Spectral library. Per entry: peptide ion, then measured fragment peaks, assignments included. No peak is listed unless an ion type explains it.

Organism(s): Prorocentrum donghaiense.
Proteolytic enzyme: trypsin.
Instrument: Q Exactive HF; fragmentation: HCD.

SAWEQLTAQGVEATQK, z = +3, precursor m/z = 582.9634
101.071 410 = immonium Q
102.055 275 = immonium E
129.102 869 = y1-H2O
130.086 421 = y1-NH3
131.081 683 = a2
147.112 647 = y1
159.076 448 = b2
159.092 999 = immonium W
257.161 158 = y2-H2O
258.146 254 = y2-NH3
275.170 226 = y2
286.138 225 = internal-GVE
345.156 168 = b3
376.220 293 = y3
444.188 210 = internal-WEQ
447.257 303 = y4
474.200 151 = b4
558.284 154 = y5-H2O
576.298 524 = y5
602.254 133 = b5
675.373 185 = y6
714.377 236 = y7-H2O
715.360 133 = y7-NH3
732.387 706 = y7
843.422 247 = y8-NH3
931.489 158 = y9
1032.530 139 = y10
Chance of being right: 0.90